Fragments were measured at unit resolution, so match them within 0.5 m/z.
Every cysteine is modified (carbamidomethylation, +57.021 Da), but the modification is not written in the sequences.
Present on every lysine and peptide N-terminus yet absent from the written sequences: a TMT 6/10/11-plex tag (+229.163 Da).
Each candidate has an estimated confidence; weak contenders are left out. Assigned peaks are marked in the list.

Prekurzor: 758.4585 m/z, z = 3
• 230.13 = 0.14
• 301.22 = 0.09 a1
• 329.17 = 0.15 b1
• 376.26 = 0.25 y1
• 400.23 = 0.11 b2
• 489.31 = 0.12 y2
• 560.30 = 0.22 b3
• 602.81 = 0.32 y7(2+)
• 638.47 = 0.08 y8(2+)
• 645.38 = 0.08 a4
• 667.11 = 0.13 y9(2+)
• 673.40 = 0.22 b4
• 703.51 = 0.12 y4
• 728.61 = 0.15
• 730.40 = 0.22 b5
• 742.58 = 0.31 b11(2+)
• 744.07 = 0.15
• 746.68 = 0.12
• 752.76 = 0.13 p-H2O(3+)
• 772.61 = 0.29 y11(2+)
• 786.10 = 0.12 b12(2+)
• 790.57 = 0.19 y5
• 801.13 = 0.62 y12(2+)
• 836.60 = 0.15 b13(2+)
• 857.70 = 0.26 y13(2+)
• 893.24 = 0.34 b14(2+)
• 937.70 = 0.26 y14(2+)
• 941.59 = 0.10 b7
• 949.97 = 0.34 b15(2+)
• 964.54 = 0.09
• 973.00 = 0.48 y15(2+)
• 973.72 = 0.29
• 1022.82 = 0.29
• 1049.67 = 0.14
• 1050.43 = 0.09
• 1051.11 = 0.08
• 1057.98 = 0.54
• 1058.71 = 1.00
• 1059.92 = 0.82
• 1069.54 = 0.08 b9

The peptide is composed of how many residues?
16 residues in total.

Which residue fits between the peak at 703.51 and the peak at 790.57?
Between the peaks lies a gap of 87.06, matching serine (S), for which the residue mass is 87.03.

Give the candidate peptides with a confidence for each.
VACLGPNGAGKSTLIK, 99%

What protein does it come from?
[NU+] prion formation protein 1 (NEW1, Q08972), residues 842 to 857.

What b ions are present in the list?
b1, b2, b3, b4, b5, b7, b9, b11, b12, b13, b14 and b15.

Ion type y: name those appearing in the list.
y1, y2, y4, y5, y7, y8, y9, y11, y12, y13, y14 and y15.

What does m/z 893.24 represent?
m/z 893.24 is b14(2+): the first 14 residues (VACLGPNGAGKSTL), charge 2+.